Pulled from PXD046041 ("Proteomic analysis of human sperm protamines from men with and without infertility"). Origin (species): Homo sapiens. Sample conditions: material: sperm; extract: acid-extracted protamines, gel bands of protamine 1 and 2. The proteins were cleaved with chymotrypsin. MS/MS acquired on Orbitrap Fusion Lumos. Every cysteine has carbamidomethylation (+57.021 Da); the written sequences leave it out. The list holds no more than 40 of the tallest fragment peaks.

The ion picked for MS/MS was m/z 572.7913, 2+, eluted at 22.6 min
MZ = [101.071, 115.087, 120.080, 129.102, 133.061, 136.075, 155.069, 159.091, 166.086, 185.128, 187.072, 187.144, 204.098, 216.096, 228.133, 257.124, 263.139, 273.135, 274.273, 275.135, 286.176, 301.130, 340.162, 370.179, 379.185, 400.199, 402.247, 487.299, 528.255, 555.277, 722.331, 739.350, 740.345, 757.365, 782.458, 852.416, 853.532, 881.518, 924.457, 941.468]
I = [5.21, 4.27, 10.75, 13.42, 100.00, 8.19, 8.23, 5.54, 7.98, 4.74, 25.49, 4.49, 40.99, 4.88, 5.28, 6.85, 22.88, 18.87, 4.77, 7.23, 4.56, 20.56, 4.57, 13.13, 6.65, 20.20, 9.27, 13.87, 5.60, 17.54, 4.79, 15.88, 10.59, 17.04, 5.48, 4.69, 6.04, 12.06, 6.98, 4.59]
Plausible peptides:
1. NWVQQTLAAN [0.99]
Modified residues: none
Theoretical neutral mass: 1143.5673 Da
Intensity explained: 63%
Taxon: Bos taurus
Neutral mass: 1143.568 Da
Order taken from the database: N1-W2, Q5-T6
Marked peaks: 101.071 -> Imm-Q; 133.061 -> y(1); 159.091 -> Imm-W; 185.128 -> int. LA; 187.072 -> y(2)-NH3; 204.098 -> y(2); 228.133 -> int. VQ; 257.124 -> y(3)-H2O; 273.135 -> a(2); 275.135 -> y(3); 286.176 -> int. TLA; 301.130 -> b(2); 400.199 -> b(3); 528.255 -> b(4); 739.350 -> b(6)-H2O; 740.345 -> b(6)-NH3; 757.365 -> b(6); 924.457 -> b(8)-NH3